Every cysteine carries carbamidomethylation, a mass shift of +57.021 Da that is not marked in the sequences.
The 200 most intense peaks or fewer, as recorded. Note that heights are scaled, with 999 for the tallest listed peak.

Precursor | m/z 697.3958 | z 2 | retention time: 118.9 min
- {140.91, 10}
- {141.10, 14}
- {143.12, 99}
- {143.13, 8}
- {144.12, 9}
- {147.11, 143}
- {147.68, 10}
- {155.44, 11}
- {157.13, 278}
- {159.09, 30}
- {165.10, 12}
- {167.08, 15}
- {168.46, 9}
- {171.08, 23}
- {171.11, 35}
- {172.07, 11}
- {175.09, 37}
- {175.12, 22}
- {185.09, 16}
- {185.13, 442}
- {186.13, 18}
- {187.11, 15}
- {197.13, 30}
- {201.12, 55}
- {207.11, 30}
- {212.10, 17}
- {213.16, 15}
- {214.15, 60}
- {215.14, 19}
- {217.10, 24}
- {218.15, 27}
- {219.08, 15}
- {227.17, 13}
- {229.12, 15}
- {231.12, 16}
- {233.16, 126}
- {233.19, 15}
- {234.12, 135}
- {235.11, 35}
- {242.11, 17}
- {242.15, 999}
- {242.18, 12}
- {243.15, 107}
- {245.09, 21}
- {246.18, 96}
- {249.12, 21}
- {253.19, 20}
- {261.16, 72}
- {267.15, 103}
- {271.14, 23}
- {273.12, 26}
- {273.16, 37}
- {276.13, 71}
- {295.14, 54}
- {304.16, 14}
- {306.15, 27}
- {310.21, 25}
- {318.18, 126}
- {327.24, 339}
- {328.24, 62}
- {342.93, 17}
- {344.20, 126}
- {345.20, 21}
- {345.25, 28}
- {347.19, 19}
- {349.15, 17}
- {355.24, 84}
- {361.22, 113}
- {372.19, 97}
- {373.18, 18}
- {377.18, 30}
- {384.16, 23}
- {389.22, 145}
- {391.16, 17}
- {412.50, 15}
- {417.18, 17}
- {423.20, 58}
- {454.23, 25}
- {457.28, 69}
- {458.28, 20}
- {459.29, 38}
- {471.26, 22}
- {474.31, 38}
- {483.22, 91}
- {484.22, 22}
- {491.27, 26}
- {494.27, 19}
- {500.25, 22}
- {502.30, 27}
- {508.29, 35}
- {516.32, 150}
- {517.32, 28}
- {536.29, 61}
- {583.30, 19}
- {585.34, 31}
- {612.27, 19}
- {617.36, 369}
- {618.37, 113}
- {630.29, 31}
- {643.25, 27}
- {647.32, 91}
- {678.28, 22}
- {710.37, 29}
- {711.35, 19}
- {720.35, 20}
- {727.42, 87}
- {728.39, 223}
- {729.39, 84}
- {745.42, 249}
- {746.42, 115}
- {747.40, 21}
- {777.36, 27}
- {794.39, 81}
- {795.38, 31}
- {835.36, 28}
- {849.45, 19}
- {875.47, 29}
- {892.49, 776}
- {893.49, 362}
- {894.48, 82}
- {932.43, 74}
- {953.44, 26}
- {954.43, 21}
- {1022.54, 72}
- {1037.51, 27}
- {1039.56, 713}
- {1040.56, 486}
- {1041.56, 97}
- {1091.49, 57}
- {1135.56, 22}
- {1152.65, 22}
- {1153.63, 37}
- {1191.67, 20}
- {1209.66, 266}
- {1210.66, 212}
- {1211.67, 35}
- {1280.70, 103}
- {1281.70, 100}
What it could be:
1) IAGLFFQTGNVVK - almost certain
Calculated mass: 1392.7765 Da
Precursor error: +0.4 ppm
Matched intensity: 76%
Bond coverage: 12 of 12
Observed mass: 1392.777 Da
Order taken from the database: none
Peak labels:
m/z 242.15: b3+
m/z 892.49: y8+
m/z 1039.56: y9+
m/z 1040.56: y9+ isotope
m/z 185.13: b2+
m/z 617.36: y6+
m/z 893.49: y8+ isotope
m/z 327.24: y3-H2O+
m/z 157.13: a2+
m/z 1209.66: y11+
m/z 745.42: y7+
m/z 728.39: y7-NH3+
m/z 1210.66: y11+ isotope
m/z 516.32: y5+
m/z 389.22: internal AGLF
m/z 147.11: y1+
m/z 318.18: internal GLF
m/z 233.16: internal LF-CO
m/z 746.42: y7+ isotope
m/z 618.37: y6+ isotope
m/z 243.15: b3+ isotope
m/z 1280.70: y12+
m/z 267.15: internal FF-CO
m/z 1281.70: y12+ isotope
m/z 143.12: internal GL-CO
m/z 372.19: internal TGNV
m/z 1041.56: y9+ 2nd isotope
m/z 246.18: y2+
m/z 355.24: b4+
m/z 729.39: y7-NH3+ isotope
m/z 261.16: internal LF
m/z 1022.54: y9-NH3+
m/z 276.13: internal FQ
m/z 328.24: y3-H2O+ isotope
m/z 536.29: internal LFFQ
m/z 214.15: a3+
m/z 423.20: internal FFQ
m/z 295.14: internal FF
m/z 459.29: y4+
m/z 474.31: a5+
m/z 171.11: internal GL
m/z 1211.67: y11+ 2nd isotope
m/z 377.18: internal FQT
m/z 517.32: y5+ isotope
m/z 345.25: y3+
m/z 502.30: b5+
m/z 273.12: internal TGN
m/z 271.14: internal GNV
m/z 186.13: b2+ isotope
m/z 172.07: internal GN
m/z 144.12: internal GL-CO isotope

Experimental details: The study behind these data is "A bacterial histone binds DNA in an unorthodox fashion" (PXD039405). Sample conditions: organism: Bdellovibrio bacteriovorus; material: cells; extract: whole cell extract; method: Q Exactive, HCD, 120 min gradient. Digestion: trypsin. Peptides were fragmented with HCD.